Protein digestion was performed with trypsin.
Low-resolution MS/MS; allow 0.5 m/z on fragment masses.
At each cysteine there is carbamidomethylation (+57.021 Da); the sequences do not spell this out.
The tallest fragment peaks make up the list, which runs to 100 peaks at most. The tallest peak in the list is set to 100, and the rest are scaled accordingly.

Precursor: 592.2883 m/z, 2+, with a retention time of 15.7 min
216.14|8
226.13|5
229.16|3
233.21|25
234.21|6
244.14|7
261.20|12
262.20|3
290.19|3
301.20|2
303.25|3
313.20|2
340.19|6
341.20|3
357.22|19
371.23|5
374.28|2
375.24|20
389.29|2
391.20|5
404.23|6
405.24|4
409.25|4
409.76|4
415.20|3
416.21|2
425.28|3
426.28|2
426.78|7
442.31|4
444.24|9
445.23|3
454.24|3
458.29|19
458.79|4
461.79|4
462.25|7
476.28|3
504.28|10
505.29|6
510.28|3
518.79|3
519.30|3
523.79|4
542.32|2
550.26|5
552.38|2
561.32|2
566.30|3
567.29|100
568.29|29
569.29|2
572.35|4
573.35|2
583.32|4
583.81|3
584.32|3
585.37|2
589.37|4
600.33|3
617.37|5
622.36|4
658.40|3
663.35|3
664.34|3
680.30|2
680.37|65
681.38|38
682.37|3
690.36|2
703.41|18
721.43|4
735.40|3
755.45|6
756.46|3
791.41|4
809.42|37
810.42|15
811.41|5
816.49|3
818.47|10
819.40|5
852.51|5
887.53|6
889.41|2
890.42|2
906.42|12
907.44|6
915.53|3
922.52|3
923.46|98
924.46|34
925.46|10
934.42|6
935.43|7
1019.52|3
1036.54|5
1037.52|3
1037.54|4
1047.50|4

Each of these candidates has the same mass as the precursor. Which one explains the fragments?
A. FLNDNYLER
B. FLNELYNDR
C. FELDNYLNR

B
Matched b and y ions by option: 9 for A, 15 for B and 6 for C.

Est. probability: 0.99
Fragment annotation:
- 290.19: y2
- 404.23: y3
- 567.29: y4
- 680.37: y5
- 809.42: y6
- 923.46: y7
- 1036.54: y8
- 261.20: b2
- 375.24: b3
- 504.28: b4
- 617.37: b5
- 550.26: y4-NH3
- 663.35: y5-NH3
- 791.41: y6-H2O
- 906.42: y7-NH3
- 1019.52: y8-NH3
- 357.22: b3-H2O
- 600.33: b5-NH3
- 233.21: a2
- 568.29: y4 iso1
- 681.38: y5 iso1
- 810.42: y6 iso1
- 907.44: y7-NH3 iso1
- 924.46: y7 iso1
- 1037.52: y8 iso1